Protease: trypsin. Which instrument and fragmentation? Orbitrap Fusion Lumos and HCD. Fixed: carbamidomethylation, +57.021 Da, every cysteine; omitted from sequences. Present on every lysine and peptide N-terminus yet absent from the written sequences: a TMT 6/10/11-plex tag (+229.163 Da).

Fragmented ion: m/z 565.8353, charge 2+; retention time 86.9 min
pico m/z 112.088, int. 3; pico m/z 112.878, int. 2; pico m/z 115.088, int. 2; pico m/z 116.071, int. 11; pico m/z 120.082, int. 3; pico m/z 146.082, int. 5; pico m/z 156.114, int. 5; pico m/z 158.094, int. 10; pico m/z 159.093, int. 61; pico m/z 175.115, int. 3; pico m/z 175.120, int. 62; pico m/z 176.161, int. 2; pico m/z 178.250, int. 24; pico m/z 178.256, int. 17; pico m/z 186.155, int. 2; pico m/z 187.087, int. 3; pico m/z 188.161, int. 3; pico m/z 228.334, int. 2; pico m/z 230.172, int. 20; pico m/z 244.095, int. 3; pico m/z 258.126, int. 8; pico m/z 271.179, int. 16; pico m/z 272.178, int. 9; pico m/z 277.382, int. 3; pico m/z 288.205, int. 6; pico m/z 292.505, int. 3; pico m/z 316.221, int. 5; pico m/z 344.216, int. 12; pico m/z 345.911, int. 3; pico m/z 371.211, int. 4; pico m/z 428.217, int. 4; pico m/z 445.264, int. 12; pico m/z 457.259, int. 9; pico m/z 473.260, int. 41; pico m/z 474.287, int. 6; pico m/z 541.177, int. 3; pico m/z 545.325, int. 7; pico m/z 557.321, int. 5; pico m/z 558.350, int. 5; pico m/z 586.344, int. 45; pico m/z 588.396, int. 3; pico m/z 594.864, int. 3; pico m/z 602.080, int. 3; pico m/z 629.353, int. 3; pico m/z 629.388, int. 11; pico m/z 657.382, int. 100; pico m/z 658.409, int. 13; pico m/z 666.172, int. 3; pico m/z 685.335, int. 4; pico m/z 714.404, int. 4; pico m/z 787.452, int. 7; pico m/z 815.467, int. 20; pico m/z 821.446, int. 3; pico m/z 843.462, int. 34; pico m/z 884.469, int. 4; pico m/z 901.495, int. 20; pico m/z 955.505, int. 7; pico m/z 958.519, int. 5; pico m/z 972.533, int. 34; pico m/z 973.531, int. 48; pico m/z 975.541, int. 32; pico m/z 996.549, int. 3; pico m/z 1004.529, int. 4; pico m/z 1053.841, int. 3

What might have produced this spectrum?
1. NELAWIR: 99%

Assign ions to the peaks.
y1 175.120; y2 288.205; y3 474.287; y4 545.325; y5 658.409; y6 787.452; b1 344.216; b2 473.260; b3 586.344; b4 657.382; b5 843.462; y1-NH3 158.094; y2-NH3 271.179; y3-NH3 457.259; a1 316.221; a2 445.264; a3 558.350; a4 629.388; a5 815.467; precursor-NH3 2+ 557.321; internal-AW 258.126; internal-LAW 371.211; imm. R-NH3 112.088; imm. W 159.093; tag ion 230.172

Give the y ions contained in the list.
y1, y2, y3, y4, y5 and y6.

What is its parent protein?
ABC transporter related (Dhaf_3220, B8G1I7), residues 267 to 273.

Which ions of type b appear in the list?
b1, b2, b3, b4 and b5.